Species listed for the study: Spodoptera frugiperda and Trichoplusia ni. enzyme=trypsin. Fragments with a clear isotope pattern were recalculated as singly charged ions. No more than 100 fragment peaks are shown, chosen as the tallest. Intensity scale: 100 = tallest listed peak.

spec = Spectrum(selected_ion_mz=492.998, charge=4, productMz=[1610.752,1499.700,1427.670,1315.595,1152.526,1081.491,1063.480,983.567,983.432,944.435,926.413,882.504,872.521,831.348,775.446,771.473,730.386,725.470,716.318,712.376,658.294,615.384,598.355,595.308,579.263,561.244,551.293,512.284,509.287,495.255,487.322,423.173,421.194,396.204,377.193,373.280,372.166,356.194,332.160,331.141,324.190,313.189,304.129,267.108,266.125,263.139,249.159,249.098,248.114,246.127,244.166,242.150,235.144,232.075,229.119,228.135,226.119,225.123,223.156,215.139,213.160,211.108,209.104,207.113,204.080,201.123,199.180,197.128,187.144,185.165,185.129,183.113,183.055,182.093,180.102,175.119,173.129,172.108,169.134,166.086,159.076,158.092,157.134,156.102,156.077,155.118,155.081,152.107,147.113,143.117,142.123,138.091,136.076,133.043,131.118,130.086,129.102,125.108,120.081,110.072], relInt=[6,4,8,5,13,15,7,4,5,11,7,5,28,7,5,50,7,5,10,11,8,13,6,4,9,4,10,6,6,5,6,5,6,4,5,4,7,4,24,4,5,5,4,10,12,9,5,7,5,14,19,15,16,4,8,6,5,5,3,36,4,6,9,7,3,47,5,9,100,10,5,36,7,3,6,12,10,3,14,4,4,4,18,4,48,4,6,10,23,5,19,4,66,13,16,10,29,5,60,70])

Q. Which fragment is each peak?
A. y1 (156.077); y3 (421.194); y5 (579.263); y6 (716.318); y7 (831.348); y8 (944.435); y9 (1081.491); y10 (1152.526); y11 (1315.595); y11²⁺ (658.294); y13 (1499.700); b2 (229.119); y2-H2O (266.125); y2-NH3 (267.108); y8-H2O (926.413); y9-H2O (1063.480); y14-NH3 (1610.752); b2-H2O (211.108); b3-H2O (324.190); a2 (201.123); LQA internal (313.189); YAH internal (372.166); immonium H (110.072); immonium Y (136.076)

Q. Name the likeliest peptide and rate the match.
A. EVLQALYAHLDHSAHQH
Certainty: very high, 99%